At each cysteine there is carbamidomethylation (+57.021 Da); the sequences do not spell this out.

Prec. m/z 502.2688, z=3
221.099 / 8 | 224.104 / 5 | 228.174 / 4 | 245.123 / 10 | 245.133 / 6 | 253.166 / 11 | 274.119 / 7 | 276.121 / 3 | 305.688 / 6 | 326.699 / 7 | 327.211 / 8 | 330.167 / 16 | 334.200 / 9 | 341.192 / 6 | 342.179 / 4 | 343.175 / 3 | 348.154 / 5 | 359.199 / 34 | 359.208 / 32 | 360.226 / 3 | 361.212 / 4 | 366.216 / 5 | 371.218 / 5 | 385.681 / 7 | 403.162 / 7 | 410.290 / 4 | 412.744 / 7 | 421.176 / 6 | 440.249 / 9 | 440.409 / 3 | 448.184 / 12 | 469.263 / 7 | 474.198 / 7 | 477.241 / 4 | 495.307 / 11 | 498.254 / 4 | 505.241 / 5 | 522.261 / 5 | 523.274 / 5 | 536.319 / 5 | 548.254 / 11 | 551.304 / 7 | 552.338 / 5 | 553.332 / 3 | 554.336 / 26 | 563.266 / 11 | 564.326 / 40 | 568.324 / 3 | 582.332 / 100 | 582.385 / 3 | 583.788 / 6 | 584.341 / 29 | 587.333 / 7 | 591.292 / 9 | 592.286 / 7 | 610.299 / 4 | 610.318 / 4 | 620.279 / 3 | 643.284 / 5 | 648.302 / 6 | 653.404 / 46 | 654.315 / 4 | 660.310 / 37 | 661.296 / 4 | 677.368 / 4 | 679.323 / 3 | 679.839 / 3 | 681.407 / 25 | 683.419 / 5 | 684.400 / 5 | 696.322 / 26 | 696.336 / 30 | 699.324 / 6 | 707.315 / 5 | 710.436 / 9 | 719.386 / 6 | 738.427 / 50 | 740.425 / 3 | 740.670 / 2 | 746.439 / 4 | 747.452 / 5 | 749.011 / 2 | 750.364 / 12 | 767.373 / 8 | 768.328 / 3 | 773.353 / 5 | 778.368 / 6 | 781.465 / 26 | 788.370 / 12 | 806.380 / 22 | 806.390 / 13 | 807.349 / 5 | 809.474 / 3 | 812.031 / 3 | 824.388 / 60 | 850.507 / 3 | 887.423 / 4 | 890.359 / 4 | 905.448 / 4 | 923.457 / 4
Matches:
* LRAPGSVGASSYPSR: 99%
Elemental formula: C64H105N21O21
Calculated mass: 1503.7794 Da
Mass error: +3.4 ppm
Backbone bonds with an ion: 7 of 14
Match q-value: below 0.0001
From protein: Large ribosomal subunit protein uL3 (rplC, A5FMY1)
Position in protein: 140-154
Organism: Flavobacterium johnsoniae
Observed mass: 1503.785 Da
Order not fixed by the main ion series: L1-G5, P13-R15
Peak identities:
245.12 → y2-NH3+
253.17 → b2-NH3+
341.19 → y3-H2O+
342.18 → y3-NH3+
359.21 → y3+
495.31 → b5+
505.24 → y4-NH3+
522.26 → y4+
564.33 → b6-H2O+
582.33 → b6+
591.29 → y5-H2O+
681.41 → b7+
696.34 → y6+
710.44 → a8+
738.43 → b8+
767.37 → y7+
806.38 → y8-H2O+
807.35 → y8-NH3+
809.47 → b9+
824.39 → y8+
905.45 → y9-H2O+
923.46 → y9+

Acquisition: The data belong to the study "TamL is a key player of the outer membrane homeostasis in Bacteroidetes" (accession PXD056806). Sampled organism(s): Flavobacterium johnsoniae. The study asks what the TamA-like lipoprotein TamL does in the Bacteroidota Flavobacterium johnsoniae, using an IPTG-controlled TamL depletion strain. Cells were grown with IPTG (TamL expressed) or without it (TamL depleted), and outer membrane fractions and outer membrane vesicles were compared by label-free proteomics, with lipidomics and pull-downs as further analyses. Experimental condition: medium: CYE medium. Proteins were cut into peptides with trypsin. Which instrument? timsTOF Pro.